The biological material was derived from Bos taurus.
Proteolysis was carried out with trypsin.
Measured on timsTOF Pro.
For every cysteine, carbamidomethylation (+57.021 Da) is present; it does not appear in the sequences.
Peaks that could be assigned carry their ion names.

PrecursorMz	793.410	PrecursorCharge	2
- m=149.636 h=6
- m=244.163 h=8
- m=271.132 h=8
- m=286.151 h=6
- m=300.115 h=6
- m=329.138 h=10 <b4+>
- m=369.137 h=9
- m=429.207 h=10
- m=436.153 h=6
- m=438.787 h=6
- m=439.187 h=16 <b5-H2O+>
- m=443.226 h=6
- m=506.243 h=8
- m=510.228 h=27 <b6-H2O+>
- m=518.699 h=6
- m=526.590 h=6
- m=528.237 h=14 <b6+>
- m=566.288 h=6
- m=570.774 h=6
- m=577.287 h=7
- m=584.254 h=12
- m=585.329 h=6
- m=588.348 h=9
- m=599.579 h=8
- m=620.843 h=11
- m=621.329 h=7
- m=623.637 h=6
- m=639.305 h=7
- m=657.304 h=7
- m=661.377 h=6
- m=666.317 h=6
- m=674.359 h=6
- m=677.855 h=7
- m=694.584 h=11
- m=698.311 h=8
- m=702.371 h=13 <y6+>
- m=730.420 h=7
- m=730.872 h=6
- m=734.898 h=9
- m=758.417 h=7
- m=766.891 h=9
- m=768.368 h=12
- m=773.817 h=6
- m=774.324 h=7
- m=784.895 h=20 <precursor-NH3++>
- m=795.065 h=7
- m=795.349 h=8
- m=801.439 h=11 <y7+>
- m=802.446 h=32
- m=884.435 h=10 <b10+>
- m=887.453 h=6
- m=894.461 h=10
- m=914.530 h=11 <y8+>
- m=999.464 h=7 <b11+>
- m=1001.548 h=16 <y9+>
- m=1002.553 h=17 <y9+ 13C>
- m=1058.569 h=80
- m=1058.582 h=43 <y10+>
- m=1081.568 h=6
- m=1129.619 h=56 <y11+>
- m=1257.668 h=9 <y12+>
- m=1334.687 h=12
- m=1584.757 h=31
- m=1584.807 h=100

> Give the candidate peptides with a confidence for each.
EGAAQAGSLVDGELLR
ID confidence: confident

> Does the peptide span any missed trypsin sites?
No, none.

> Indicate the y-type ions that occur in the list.
y6, y7, y8, y9, y10, y11 and y12.

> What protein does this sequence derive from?
GRIP1 associated protein 1 (GRIPAP1, A0A3Q1N3E6), residues 165 to 180.